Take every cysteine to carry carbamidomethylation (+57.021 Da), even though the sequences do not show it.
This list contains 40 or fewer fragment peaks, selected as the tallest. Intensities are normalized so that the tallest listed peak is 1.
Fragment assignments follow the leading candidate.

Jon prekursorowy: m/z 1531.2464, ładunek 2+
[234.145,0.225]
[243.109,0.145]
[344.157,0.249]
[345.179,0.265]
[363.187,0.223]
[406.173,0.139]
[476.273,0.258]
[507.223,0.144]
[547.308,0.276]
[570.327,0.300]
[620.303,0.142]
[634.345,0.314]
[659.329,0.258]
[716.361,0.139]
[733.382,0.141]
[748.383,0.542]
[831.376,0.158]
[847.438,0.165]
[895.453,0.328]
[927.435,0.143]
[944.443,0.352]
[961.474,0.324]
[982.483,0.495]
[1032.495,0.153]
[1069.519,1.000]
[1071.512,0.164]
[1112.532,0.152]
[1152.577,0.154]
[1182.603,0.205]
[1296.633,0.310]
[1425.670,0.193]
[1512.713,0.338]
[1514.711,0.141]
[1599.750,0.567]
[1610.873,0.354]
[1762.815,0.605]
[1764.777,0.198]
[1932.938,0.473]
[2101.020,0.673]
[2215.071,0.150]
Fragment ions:
m/z 234.145: y2
m/z 243.109: internal NQ
m/z 344.157: internal TNQ
m/z 345.179: y3-H2O
m/z 363.187: y3
m/z 406.173: internal NQY
m/z 476.273: y4
m/z 507.223: internal TNQY
m/z 547.308: y5
m/z 570.327: b5
m/z 634.345: y6
m/z 716.361: b6-NH3
m/z 733.382: b6
m/z 748.383: y7
m/z 847.438: b7
m/z 895.453: y8
m/z 944.443: b8-NH3
m/z 961.474: b8
m/z 982.483: y9
m/z 1069.519: y10
m/z 1112.532: b10-NH3
m/z 1182.603: y11
m/z 1296.633: y12
m/z 1425.670: y13
m/z 1512.713: y14
m/z 1599.750: y15
m/z 1762.815: y16
m/z 1932.938: y18
m/z 2101.020: y20
m/z 2215.071: y21
Call: IITNQYNNPAGLYSSENISSFNSALESK
Certainty: firm, 99%
Precursor mass error: +3.5 ppm | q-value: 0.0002

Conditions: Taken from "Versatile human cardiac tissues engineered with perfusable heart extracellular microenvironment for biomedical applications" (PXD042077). This one is from Sus scrofa domesticus. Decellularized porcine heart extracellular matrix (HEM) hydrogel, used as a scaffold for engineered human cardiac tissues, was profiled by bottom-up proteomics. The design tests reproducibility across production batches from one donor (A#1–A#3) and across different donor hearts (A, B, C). The protein sample was treated with trypsin for digestion. Fragment spectra were generated by HCD and measured on Q Exactive HF.